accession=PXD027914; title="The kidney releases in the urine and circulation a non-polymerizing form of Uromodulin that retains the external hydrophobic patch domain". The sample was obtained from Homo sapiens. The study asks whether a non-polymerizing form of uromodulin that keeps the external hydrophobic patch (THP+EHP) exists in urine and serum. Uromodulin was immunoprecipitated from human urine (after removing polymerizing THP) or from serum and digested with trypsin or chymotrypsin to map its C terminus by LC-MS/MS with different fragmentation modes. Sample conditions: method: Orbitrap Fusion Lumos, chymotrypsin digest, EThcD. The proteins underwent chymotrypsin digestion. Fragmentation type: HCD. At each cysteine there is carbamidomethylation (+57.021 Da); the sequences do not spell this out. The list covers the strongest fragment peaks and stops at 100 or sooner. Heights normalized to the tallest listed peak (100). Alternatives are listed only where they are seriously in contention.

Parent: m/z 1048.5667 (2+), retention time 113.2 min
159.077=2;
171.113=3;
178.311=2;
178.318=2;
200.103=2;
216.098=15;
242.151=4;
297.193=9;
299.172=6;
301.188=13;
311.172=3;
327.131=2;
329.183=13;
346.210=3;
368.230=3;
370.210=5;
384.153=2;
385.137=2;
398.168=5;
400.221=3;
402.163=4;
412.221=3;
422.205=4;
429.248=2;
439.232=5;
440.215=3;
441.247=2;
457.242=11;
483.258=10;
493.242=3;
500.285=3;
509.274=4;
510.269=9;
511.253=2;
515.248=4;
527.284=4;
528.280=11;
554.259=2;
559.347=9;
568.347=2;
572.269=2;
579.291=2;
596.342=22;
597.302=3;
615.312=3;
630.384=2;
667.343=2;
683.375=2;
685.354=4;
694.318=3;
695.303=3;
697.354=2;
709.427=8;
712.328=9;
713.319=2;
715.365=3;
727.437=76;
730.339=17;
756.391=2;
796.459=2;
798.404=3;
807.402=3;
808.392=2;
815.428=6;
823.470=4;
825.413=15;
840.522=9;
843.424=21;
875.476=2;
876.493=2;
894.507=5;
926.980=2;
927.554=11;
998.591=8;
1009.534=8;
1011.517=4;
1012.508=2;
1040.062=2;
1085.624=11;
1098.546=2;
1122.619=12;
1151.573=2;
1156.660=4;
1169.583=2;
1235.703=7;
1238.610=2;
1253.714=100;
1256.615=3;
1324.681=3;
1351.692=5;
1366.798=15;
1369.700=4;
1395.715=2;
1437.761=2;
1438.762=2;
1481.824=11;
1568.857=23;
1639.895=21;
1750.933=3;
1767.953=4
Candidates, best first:
1) SAGLQASDLPASASLPAKADLL (confident, 99%)
Mods: none
Formula: C91H154N24O32
Mass error: +1.3 ppm
Explained intensity: 83%
Cleavages seen: 16 of 21
Organism: Homo sapiens
Observed mass: 2095.119 Da
Interpreted peaks: y5 559.35 | y6 630.38 | y7 727.44 | y8 840.52 | y9 927.55 | y10 998.59 | y11 1085.62 | y12 1156.66 | y13 1253.71 | y14 1366.80 | y15 1481.82 | y16 1568.86 | y17 1639.90 | y18 1767.95 | b2 159.08 | b3 216.10 | b4 329.18 | b5 457.24 | b6 528.28 | b7 615.31 | b8 730.34 | b9 843.42 | b11 1011.52 | b12 1098.55 | b13 1169.58 | b14 1256.62 | b15 1369.70 | y7-H2O 709.43 | y13-H2O 1235.70 | y18-NH3 1750.93 | y18-H2O++ 875.48 | b4-H2O 311.17 | b5-H2O 439.23 | b5-NH3 440.22 | b6-H2O 510.27 | b6-NH3 511.25 | b7-H2O 597.30 | b8-H2O 712.33 | b8-NH3 713.32 | b9-H2O 825.41 | b13-H2O 1151.57 | b14-H2O 1238.61 | b15-H2O 1351.69 | a4 301.19 | a5 429.25 | a6 500.29 | a9 815.43 | parent-NH3++ 1040.06 | int. GL 171.11 | int. QA 200.10 | int. LQ 242.15 | int. PAK 297.19 | int. GLQ 299.17 | int. PAKA 368.23 | int. AGLQ 370.21 | int. LQAS 400.22 | int. QASD 402.16 | int. PAKAD 483.26 | int. PASASL 527.28 | int. PAKADL 596.34